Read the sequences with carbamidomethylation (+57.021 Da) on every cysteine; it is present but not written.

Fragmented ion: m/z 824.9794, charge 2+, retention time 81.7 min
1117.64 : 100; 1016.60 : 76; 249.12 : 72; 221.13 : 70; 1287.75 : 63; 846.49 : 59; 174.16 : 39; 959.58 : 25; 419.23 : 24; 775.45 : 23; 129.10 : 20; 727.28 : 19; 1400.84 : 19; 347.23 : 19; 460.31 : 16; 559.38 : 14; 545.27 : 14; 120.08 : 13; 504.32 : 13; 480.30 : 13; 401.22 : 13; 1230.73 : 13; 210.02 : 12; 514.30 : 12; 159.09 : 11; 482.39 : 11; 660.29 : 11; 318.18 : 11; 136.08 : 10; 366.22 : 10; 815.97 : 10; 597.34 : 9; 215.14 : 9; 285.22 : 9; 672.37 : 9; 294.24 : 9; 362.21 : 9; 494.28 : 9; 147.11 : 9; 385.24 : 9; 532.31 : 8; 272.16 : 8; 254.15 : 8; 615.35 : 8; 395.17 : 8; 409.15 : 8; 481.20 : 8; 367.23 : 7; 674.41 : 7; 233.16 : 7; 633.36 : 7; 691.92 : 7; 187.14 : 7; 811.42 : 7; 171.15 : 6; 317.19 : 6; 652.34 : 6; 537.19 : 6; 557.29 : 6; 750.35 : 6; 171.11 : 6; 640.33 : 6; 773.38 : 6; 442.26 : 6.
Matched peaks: y1 +K (147.11); y3 +SL (347.23); y4 +I (460.31); y5 +V (559.38); y6 +D (674.41); y7 +T (775.45); y8 +A (846.49); y9 +L (959.58); y10 +G (1016.60); y11 +T (1117.64); y12 +L (1230.73); y13 +G (1287.75); y14 +L (1400.84); b2 +TF (249.12); b3 +L (362.21); b4 +G (419.23); b5 +L (532.31); b6 +T (633.36); y1-H2O (129.10); y14-H2O 2+ (691.92); b4-H2O (401.22); b5-H2O (514.30); b6-H2O (615.35); b7-H2O (672.37); a2 (221.13); a5 (504.32); parent-H2O 2+ (815.97); internal-LG (171.11); internal-LT-CO (187.14); internal-LT (215.14); internal-GLT-H2O (254.15); internal-GLT (272.16); internal-FLG (318.18); internal-LGLT (385.24); F immonium (120.08)
Best candidate: TFLGLTGLATDVISLK (high)
PTMs: none; Calculated monoisotopic mass: 1647.9447 Da; Precursor mass error: -0.3 ppm; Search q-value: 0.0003; Source protein: Proteasome subunit beta (PUP3, A0A1D8PRB6)

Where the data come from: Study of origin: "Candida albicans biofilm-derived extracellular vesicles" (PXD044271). Species: Candida albicans. Digestion enzyme: trypsin. Instrument | Q Exactive HF.